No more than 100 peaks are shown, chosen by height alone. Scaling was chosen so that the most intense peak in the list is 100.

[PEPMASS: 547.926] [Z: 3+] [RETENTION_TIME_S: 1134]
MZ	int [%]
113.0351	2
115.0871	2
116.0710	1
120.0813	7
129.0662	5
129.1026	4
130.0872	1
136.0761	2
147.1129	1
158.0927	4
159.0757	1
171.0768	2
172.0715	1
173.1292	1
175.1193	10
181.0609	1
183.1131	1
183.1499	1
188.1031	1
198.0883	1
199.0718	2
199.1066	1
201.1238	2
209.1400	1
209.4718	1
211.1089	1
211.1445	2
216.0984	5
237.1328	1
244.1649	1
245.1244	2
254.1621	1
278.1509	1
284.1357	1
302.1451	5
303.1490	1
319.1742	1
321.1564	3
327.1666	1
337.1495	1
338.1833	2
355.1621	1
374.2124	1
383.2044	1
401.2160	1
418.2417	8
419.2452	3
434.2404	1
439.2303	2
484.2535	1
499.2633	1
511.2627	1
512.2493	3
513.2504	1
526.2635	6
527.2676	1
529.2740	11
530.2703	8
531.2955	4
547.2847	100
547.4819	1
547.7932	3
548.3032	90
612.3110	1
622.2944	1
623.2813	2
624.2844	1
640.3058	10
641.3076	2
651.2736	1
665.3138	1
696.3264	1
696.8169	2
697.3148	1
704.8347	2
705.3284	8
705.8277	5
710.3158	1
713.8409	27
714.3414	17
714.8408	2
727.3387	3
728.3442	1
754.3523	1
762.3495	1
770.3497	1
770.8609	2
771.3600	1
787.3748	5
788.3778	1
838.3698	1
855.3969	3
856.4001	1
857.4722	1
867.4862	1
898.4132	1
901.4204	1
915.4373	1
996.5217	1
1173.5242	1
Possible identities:
1. TNPREEQFNSTYR, 99%
Calculated monoisotopic mass: 1640.7543 Da | Share of listed intensity explained: 35% | Backbone bonds with an ion: 11 of 12 | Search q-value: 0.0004 | Order taken from the database: none
Annotation: 175.1193 (y1), 338.1833 (y2), 439.2303 (y3), 526.2635 (y4), 640.3058 (y5), 787.3748 (y6), 915.4373 (y7), 1173.5242 (y9), 665.3138 (y10++), 713.8409 (y11++), 770.8609 (y12++), 216.0984 (b2), 727.3387 (b6), 855.3969 (b7), 158.0927 (y1-NH3), 321.1564 (y2-NH3), 622.2944 (y5-H2O), 623.2813 (y5-NH3), 770.3497 (y6-NH3), 898.4132 (y7-NH3), 704.8347 (y11-H2O++), 705.3284 (y11-NH3++), 762.3495 (y12-NH3++), 198.0883 (b2-H2O), 199.0718 (b2-NH3), 710.3158 (b6-NH3), 838.3698 (b7-NH3), 188.1031 (a2), 254.1621 (PR internal), 383.2044 (PRE internal), 512.2493 (PREE internal), 120.0813 (imm. F), 136.0761 (imm. Y), 513.2504 (PREE internal 13C), 527.2676 (y4 13C), 624.2844 (y5-NH3 13C), 641.3076 (y5 13C), 705.8277 (y11-NH3++ 13C), 714.3414 (y11++ 13C), 714.8408 (y11++ 13C2), 728.3442 (b6 13C), 771.3600 (y12++ 13C), 788.3778 (y6 13C), 856.4001 (b7 13C)

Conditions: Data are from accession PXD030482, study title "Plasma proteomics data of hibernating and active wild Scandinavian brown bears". The biological material was derived from Ursus arctos arctos. Recorded for this sample: material: blood plasma (EDTA); extract: 50K MWCO filter permeate. Digest: trypsin. Which instrument and fragmentation? Q Exactive HF and HCD.